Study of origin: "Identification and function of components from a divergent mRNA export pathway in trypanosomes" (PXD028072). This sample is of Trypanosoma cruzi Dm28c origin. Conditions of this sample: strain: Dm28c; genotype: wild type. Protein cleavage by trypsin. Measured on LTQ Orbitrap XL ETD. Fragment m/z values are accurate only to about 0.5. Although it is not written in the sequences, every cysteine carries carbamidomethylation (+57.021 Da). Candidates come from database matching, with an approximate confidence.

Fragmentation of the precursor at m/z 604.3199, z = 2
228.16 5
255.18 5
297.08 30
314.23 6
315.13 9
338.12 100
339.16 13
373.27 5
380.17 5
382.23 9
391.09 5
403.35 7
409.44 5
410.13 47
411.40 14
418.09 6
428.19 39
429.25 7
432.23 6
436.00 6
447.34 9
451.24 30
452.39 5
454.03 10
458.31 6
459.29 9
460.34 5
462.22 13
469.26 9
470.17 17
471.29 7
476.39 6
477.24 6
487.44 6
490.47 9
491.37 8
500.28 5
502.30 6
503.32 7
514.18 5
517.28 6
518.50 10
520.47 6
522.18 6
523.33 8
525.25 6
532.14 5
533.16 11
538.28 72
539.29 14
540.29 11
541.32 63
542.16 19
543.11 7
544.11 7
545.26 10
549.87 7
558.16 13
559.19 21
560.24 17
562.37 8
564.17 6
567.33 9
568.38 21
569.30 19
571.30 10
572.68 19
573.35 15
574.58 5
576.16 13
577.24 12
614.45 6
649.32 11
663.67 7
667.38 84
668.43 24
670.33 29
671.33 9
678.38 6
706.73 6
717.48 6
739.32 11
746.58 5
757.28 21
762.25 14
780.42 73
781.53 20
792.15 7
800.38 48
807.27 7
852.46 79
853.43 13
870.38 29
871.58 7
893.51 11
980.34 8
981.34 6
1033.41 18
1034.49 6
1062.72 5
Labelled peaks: none
Proposed peptides: no confident match
Precursor neutral mass: 1206.625 Da